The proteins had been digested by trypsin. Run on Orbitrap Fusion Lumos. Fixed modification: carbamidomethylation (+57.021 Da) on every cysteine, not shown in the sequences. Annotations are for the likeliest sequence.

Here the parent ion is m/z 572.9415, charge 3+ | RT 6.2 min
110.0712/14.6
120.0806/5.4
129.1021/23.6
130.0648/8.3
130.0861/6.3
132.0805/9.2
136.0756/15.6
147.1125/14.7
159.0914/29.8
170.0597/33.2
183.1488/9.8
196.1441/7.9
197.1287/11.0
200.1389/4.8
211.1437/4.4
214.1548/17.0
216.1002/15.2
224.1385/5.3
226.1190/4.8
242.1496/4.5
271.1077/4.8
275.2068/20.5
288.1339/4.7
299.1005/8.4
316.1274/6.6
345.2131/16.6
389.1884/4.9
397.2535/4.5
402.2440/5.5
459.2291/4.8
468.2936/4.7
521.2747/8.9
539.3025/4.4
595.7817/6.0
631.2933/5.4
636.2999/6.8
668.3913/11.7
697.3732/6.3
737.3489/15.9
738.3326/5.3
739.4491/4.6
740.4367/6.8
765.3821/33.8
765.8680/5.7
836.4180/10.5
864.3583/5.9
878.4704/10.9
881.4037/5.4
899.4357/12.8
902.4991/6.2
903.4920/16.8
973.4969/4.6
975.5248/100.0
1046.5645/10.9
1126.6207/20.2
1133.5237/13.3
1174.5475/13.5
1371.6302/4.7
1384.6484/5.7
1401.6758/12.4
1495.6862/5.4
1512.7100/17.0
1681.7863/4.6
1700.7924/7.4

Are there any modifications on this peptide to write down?
Modifications to report: none.

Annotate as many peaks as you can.
y1 +K at 147.1125, y2 +K at 275.2068, y4 +MD at 521.2747, y5 +D at 636.2999, y6 +T at 737.3489, y7 +V at 836.4180, y10 +SNH at 1174.5475, y12 +NL at 1401.6758, y13^2+ +E at 765.8680, b2 +WE at 316.1274, y1-H2O at 129.1021, y1-NH3 at 130.0861, y12-NH3 at 1384.6484, y13-H2O at 1512.7100, b7-NH3 at 864.3583, a2 at 288.1339, immonium H at 110.0712, immonium W at 159.0914

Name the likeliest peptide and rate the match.
#1 WENLSNHVTDMDKK	90%

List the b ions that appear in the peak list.
b2.

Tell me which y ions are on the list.
y1, y2, y4, y5, y6, y7, y10, y12 and y13.

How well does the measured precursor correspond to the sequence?
The theoretical m/z is 572.9385, which gives an error of +5.2 ppm.